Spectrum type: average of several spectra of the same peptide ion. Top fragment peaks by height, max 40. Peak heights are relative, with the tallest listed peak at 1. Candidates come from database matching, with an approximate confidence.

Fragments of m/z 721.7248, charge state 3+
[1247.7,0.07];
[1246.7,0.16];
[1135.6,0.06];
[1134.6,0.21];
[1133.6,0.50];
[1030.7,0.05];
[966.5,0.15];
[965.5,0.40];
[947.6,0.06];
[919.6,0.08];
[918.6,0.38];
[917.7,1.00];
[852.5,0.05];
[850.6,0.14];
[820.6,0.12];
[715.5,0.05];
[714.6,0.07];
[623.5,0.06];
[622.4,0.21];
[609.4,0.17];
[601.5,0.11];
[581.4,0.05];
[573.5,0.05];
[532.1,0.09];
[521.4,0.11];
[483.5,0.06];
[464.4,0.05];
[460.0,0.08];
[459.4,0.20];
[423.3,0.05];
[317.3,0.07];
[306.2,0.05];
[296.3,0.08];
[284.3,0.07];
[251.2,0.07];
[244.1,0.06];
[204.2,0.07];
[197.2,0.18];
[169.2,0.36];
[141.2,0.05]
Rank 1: LHGDWIQDPAIPVVTGFLGK
Assignment confidence: confident
Elemental formula: C102H155N25O27
Intensity explained: 76%
Backbone bonds with an ion: 13 of 19
Peak labels:
204.2: y2+ +GK
317.3: y3+ +L
464.4: y4+ +F
521.4: y5+ +G
622.4: y6+ +T
820.6: y8+ +VV
917.7: y9+ +P
459.4: y9++
1030.7: y10+ +I
251.2: b2+ +LH
423.3: b4+ +GD
609.4: b5+ +W
965.5: b8+ +IQD
483.5: b8++
532.1: b9++ +P
1133.6: b10+ +A
1246.7: b11+ +I
947.6: b8-H2O+
581.4: a5+
850.6: b7+ or b16++
623.5: y6+ 13C
918.6: y9+ 13C
966.5: b8+ 13C
1134.6: b10+ 13C
1247.7: b11+ 13C

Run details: Taxon: Zea mays. Fragmented by HCD. Fragments were measured at unit resolution, so match them within 0.5 m/z.